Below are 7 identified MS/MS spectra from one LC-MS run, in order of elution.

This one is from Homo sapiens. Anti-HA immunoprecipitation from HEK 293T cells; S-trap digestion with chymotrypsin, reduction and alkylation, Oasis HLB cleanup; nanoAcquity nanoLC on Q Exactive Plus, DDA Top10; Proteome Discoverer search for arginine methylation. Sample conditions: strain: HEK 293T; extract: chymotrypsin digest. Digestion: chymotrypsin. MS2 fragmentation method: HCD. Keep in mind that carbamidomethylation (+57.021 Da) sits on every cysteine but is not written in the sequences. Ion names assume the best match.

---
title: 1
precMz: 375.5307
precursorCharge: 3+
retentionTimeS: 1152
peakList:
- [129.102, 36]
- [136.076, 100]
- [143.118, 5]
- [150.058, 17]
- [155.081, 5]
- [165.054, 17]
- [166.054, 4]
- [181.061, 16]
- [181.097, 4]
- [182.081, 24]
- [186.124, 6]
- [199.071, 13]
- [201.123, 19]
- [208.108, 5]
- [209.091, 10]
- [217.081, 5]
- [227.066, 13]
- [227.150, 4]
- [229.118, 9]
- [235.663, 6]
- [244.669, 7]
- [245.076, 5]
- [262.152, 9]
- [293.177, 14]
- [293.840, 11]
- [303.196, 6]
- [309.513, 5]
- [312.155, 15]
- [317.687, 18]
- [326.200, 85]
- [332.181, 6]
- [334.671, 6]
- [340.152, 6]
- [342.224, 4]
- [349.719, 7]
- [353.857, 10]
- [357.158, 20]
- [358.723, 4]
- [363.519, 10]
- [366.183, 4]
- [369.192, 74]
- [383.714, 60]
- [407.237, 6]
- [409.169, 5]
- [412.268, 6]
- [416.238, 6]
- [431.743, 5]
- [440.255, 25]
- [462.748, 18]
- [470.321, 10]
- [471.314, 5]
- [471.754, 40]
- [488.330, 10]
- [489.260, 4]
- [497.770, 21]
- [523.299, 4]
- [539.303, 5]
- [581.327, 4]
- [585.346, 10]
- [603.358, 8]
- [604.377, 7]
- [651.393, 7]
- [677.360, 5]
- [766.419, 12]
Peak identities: 182.081 [y1]; 523.299 [y4]; 262.152 [y4^2]; 651.393 [y5]; 326.200 [y5^2]; 766.419 [y6]; 383.714 [y6^2]; 440.255 [y7^2]; 293.840 [y7^3]; 497.770 [y8^2]; 332.181 [y8^3]; 245.076 [b2]; 471.754 [b8^2]; 317.687 [y5-NH3^2]; 431.743 [y7-NH3^2]; 489.260 [y8-NH3^2]; 227.066 [b2-H2O]; 340.152 [b3-H2O]; 462.748 [b8-H2O^2]; 217.081 [a2]; 369.192 [parent-H2O^3]; 186.124 [int. GK]; 201.123 [int. DI-CO]; 229.118 [int. DI]; 342.224 [int. KRG]; 470.321 [int. KRGK]; 136.076 [immonium Y]
Candidates: {"EDIDKRGKY selected as M+1": 0.99}

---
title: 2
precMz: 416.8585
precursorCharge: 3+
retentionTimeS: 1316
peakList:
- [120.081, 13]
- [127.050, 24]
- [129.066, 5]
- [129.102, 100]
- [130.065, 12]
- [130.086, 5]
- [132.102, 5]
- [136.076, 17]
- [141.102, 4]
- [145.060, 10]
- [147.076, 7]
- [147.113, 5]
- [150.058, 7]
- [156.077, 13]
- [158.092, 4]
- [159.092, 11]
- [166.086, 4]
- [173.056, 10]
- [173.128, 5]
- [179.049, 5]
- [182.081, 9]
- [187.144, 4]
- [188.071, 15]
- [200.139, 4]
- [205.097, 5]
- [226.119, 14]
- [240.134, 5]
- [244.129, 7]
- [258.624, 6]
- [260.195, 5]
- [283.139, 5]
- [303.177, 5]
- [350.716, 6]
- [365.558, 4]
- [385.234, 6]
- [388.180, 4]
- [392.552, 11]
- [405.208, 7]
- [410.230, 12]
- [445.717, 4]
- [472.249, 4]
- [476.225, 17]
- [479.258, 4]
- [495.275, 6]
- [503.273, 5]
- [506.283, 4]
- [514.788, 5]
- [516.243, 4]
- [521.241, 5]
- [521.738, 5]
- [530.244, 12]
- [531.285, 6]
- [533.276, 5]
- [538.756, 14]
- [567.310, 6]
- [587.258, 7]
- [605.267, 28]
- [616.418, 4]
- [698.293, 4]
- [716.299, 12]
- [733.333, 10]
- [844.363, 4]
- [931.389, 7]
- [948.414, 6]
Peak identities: 205.097 [y1]; 476.225 [y3]; 605.267 [y4]; 733.333 [y5]; 948.414 [y7]; 538.756 [y8^2]; 173.056 [b2]; 388.180 [b4]; 516.243 [b5]; 258.624 [b5^2]; 587.258 [y4-H2O]; 716.299 [y5-NH3]; 844.363 [y6-NH3]; 931.389 [y7-NH3]; 530.244 [y8-NH3^2]; 283.139 [b3-H2O]; 145.060 [a2]; 472.249 [int. KSQQ]; 159.092 [immonium W]
Candidates: {"GDKSQQERDW": 0.99}

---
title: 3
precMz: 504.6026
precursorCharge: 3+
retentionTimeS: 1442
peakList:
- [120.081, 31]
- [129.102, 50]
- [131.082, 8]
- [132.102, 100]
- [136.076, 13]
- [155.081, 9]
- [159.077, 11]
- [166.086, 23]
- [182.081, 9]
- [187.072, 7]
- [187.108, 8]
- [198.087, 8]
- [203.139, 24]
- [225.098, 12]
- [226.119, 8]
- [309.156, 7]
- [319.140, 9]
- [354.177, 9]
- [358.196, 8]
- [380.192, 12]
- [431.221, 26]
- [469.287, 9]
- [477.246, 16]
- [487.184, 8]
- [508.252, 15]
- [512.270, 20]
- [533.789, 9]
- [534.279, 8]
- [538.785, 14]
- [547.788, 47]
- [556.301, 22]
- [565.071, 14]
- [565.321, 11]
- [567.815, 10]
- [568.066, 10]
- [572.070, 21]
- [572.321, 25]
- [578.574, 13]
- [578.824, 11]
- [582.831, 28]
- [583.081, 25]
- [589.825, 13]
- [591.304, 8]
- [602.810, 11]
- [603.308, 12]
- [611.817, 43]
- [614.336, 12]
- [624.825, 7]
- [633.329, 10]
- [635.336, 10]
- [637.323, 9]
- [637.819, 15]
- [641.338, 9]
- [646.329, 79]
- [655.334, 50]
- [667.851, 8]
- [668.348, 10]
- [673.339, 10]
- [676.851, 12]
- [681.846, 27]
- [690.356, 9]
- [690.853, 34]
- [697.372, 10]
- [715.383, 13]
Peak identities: 132.102 [y1]; 203.139 [y2]; 614.336 [b6]; 715.383 [b7]; 358.196 [b7^2]; 512.270 [b11^2]; 547.788 [b12^2]; 611.817 [b13^2]; 655.334 [b14^2]; 690.853 [b15^2]; 697.372 [b7-H2O]; 538.785 [b12-H2O^2]; 602.810 [b13-H2O^2]; 603.308 [b13-NH3^2]; 646.329 [b14-H2O^2]; 681.846 [b15-H2O^2]; 131.082 [int. SA-CO]; 155.081 [int. PG]; 159.077 [int. SA]; 226.119 [int. PGA]; 309.156 [int. PGPG]; 354.177 [int. PGAQ]; 380.192 [int. PGPGA]; 508.252 [int. PGPGAQ]
Candidates: {"GGNRTKTPGPGAQSAL": 0.90}

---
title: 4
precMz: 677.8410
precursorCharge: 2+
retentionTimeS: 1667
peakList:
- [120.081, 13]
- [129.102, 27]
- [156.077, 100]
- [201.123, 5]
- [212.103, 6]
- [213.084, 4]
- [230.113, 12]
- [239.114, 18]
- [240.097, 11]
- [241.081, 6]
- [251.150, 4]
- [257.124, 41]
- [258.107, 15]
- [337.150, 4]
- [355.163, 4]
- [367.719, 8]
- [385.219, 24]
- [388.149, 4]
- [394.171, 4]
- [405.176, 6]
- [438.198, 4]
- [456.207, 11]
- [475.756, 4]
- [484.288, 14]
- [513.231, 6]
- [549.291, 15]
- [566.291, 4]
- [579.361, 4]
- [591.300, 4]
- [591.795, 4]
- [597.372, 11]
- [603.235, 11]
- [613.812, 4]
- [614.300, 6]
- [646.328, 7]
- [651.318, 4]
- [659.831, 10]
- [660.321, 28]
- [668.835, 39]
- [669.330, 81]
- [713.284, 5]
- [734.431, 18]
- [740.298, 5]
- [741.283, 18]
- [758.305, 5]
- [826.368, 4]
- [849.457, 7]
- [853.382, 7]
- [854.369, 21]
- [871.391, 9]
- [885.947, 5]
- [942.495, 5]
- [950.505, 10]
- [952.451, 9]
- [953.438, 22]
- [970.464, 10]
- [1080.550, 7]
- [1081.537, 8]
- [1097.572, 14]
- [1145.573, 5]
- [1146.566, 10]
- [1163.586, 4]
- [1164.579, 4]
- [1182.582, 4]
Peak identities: 156.077 [y1]; 257.124 [y2]; 385.219 [y3]; 484.288 [y4]; 597.372 [y5]; 734.431 [y6]; 367.719 [y6^2]; 849.457 [y7]; 950.505 [y8]; 475.756 [y8^2]; 1097.572 [y9]; 549.291 [y9^2]; 613.812 [y10^2]; 258.107 [b2]; 405.176 [b3]; 758.305 [b6]; 871.391 [b7]; 970.464 [b8]; 239.114 [y2-H2O]; 579.361 [y5-H2O]; 240.097 [b2-H2O]; 241.081 [b2-NH3]; 388.149 [b3-NH3]; 603.235 [b5-H2O]; 740.298 [b6-H2O]; 741.283 [b6-NH3]; 853.382 [b7-H2O]; 854.369 [b7-NH3]; 952.451 [b8-H2O]; 953.438 [b8-NH3]; 1080.550 [b9-H2O]; 1081.537 [b9-NH3]; 1182.582 [b10-NH3]; 591.300 [b10-H2O^2]; 591.795 [b10-NH3^2]; 230.113 [a2]; 668.835 [parent-H2O^2]; 669.330 [parent-NH3^2]; 251.150 [int. HL]; 120.081 [immonium F]
Candidates: {"QEFTDHLVKTH": 0.99}

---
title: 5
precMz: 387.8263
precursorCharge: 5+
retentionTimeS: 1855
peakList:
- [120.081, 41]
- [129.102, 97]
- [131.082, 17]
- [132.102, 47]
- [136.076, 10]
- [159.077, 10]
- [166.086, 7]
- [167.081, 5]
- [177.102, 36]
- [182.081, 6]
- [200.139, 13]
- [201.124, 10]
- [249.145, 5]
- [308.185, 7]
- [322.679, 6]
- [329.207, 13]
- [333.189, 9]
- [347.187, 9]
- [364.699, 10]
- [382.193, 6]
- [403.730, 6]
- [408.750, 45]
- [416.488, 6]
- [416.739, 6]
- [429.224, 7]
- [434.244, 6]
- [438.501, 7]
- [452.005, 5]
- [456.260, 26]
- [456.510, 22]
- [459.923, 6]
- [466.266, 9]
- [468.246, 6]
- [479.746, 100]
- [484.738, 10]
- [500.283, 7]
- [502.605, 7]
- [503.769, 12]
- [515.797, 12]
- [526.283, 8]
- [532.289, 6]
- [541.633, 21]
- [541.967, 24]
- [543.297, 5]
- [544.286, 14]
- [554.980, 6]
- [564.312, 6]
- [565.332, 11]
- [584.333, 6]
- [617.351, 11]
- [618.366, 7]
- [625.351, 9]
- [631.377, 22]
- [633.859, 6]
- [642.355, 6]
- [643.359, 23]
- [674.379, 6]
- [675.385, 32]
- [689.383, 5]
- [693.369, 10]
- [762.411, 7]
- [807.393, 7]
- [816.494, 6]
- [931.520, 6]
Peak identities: 132.102 [y1]; 631.377 [y5]; 816.494 [y7]; 408.750 [y7^2]; 931.520 [y8]; 466.266 [y8^2]; 515.797 [y9^2]; 565.332 [y10^2]; 633.859 [y11^2]; 762.411 [y13^2]; 541.633 [y14^3]; 584.333 [y15^3]; 403.730 [b7^2]; 564.312 [b15^3]; 625.351 [y11-NH3^2]; 689.383 [y12-NH3^2]; 500.283 [int. ERTL]; 541.967 [y14^3 M+1]
Candidates: {"IAKVEQHVVDGKERTLL": 0.99}

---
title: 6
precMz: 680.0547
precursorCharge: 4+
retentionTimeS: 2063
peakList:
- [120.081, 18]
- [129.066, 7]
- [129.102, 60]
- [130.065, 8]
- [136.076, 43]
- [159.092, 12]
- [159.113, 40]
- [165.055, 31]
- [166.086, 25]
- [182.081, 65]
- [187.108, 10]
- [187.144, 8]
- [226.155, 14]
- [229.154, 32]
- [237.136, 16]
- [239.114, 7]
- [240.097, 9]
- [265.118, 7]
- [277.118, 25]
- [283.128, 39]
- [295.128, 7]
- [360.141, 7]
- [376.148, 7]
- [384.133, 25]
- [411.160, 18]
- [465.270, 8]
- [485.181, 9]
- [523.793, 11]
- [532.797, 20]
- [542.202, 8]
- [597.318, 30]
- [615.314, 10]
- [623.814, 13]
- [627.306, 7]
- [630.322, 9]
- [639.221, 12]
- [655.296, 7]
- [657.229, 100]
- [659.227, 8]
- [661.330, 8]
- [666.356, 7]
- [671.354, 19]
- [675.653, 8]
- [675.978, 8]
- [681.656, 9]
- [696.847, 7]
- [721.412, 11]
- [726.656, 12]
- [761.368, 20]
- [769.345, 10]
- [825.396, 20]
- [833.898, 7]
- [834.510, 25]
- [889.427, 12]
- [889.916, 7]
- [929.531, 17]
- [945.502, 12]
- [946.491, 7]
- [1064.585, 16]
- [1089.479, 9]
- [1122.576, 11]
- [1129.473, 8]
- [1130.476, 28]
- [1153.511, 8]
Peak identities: 182.081 [y1]; 283.128 [y2]; 384.133 [b3]; 485.181 [b4]; 542.202 [b5]; 657.229 [b6]; 655.296 [b12^2]; 1089.479 [b18^2]; 726.656 [b18^3]; 1153.511 [b19^2]; 769.345 [b19^3]; 265.118 [y2-H2O]; 639.221 [b6-H2O]; 411.160 [int. HTGD]; 136.076 [immonium Y]
Candidates: {"DMHTGDPKQDLAYERQYEQQTY selected as M+1": 0.90}

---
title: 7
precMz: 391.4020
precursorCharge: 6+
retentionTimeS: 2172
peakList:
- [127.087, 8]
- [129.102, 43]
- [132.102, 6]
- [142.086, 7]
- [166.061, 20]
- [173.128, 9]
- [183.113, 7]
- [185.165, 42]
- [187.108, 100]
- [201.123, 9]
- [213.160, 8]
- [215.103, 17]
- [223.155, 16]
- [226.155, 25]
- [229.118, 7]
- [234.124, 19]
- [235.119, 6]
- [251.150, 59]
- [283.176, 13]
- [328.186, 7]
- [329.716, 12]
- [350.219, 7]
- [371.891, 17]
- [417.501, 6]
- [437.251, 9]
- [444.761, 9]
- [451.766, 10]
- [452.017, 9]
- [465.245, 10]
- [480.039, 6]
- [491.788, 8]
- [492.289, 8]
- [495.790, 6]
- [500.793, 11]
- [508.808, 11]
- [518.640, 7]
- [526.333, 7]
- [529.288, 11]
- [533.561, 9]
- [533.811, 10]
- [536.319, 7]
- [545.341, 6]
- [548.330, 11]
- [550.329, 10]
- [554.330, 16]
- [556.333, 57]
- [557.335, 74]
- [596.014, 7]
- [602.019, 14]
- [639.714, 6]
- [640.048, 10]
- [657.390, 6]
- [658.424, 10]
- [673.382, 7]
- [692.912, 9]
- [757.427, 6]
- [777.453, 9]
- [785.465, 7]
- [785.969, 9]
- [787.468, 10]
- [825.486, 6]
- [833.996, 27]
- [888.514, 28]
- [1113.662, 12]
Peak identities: 132.102 [y1]; 545.341 [y4]; 658.424 [y5]; 329.716 [y5^2]; 787.468 [y6]; 888.514 [y7]; 444.761 [y7^2]; 508.808 [y8^2]; 1113.662 [y9]; 557.335 [y9^2]; 371.891 [y9^3]; 657.390 [y11^2]; 692.912 [y12^2]; 785.465 [y14^2]; 833.996 [y15^2]; 556.333 [y15^3]; 602.019 [y16^3]; 639.714 [y17^3]; 213.160 [b2]; 328.186 [b3]; 548.330 [y9-H2O^2]; 825.486 [y15-NH3^2]; 185.165 [a2]; 173.128 [int. TV-CO]; 183.113 [int. TV-H2O]; 187.108 [int. DV-CO]; 201.123 [int. TV]; 215.103 [int. DV]; 223.155 [int. LH-CO]; 226.155 [int. PK]; 229.118 [int. ID]; 235.119 [int. HP]; 251.150 [int. LH]; 283.176 [int. PGK]; 350.219 [int. VLH]; 465.245 [int. DVLH]; 554.330 [int. PGKATV]; 640.048 [y17^3 M+1]; 785.969 [y14^2 M+1]
Candidates: {"VIDVLHPGKATVPKTEIREKL": 0.99}